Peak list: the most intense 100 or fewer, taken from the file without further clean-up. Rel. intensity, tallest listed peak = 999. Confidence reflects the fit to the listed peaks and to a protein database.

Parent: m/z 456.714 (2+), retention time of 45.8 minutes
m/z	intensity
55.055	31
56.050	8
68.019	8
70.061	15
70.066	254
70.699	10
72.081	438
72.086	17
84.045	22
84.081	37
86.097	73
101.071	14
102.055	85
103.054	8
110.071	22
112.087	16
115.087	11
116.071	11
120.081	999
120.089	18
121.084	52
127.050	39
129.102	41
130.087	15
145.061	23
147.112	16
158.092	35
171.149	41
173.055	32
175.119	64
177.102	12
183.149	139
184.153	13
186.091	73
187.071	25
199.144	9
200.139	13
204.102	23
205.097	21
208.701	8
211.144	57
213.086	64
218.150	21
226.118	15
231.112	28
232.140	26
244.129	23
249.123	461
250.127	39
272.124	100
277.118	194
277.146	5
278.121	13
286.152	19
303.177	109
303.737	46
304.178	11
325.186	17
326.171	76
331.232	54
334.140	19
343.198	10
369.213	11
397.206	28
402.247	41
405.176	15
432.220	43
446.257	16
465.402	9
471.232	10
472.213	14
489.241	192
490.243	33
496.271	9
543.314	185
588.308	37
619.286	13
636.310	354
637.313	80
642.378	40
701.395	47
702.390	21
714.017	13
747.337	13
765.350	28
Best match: FEFGEAGR (near certain)
Formula: C41H57N11O13
Calculated monoisotopic mass: 911.4137 Da
Intensity explained: 55%
Bonds covered: 7 of 7
Order not fixed by the main ion series: none
Ion assignments: immonium F (120.08), a(2) (249.12), y(6) (636.31), b(2) (277.12), y(5) (489.24), y(3) (303.18), immonium E (102.06), y(6) 13C (637.31), y(1) (175.12), immonium F 13C (121.08), y(4) (432.22), a(2) 13C (250.13), y(1)-NH3 (158.09), y(5) 13C (490.24), y(7) (765.35), y(2) (232.14), int. GE (187.07), immonium E-H2O (84.05), int. FG (205.10), y(3)-NH3 (286.15), int. EFG (334.14), immonium R-NH3 (112.09), int. FGEA (405.18), y(5)-NH3 (472.21), y(7)-H2O (747.34), y(6)-NH3 (619.29), b(2) 13C (278.12), int. FG-CO (177.10), y(3) 13C (304.18), y(5)-H2O (471.23)

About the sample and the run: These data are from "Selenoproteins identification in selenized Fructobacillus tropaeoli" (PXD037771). The sample originates from Fructobacillus tropaeoli. Recorded for this sample: strain: CRL 2034; material: cell-free extract; medium: MRSf; time: 24 h growth; extract: size-exclusion chromatography selenium peak fraction, trypsin digest. The digestion used trypsin. Instrument and fragmentation method: Q Exactive HF, HCD.